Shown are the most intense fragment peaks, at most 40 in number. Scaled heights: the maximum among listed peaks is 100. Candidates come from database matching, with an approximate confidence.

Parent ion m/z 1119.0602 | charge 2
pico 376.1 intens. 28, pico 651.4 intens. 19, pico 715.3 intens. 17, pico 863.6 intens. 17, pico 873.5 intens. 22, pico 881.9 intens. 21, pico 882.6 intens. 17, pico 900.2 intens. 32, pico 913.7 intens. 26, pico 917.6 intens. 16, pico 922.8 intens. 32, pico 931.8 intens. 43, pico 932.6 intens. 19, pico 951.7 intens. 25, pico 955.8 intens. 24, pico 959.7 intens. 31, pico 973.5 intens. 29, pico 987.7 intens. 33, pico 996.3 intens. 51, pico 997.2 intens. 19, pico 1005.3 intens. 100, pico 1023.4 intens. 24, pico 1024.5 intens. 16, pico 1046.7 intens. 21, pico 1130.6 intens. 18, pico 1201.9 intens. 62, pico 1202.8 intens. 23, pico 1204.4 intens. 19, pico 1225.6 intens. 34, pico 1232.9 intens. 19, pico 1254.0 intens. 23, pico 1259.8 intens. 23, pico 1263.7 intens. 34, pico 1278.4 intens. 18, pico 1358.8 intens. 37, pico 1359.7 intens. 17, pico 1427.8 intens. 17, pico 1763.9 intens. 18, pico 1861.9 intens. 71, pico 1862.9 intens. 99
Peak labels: 1005.3 b(9)-H2O or b(18)++; 1862.9 b(17) isotope; 1861.9 b(17); 931.8 b(17)++; 1358.8 b(12); 376.1 y(3); 1023.4 b(9); 881.9 b(16)++; 1359.7 b(12) isotope; 715.3 b(7)-NH3; 1024.5 b(9) isotope
What it could be: {"GNLM[Oxidation]GGWKYSTFSGFLVFPL": 0.90}
Modifications: oxidation on M4; Elemental formula: C108H153N23O27S; Error: +1.4 ppm; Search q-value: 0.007; Residues the ladder does not order: G1-Y9, S10-F12, S13-L16, F18-L20

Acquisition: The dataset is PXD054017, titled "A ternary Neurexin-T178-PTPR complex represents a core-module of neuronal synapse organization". The study's record names Mus musculus and Rattus norvegicus. The sample: material: brain membrane fraction; treatment: affinity purification with anti-NRX1-3; method: Orbitrap Elite, CID top10. The enzyme used for digestion was trypsin. Tandem mass spectra were obtained by CID. Fragment masses are of low resolution, good to about 0.5 m/z.